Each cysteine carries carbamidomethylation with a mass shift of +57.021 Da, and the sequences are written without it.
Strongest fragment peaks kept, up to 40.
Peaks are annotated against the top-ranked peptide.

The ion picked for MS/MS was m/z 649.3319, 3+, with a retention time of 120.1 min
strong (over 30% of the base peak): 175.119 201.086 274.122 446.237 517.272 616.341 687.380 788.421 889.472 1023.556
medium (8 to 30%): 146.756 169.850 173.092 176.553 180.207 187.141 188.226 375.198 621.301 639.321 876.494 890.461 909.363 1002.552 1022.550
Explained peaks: 616.341 [y6]; 517.272 [y5]; 889.472 [y9]; 687.380 [y7]; 788.421 [y8]; 201.086 [b2]; 446.237 [y4]; 175.119 [y1]; 1002.552 [y10]; 173.092 [a2]; 375.198 [y3]
Rank 1: AENSDLNSLITTAVAAAER
Reliability: confident
PTMs: none
Calculated mass: 1944.9752 Da
Intensity explained: 61%
Protein: Nuclear pore complex protein NUP133 (NUP133, F4IGA5)
Taxon: Arabidopsis thaliana
Observed mass: 1944.974 Da
Order not fixed by the main ion series: A1-E2, N3-L9, A17-E18

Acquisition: Material from Arabidopsis thaliana was analysed. Cleaved with trypsin.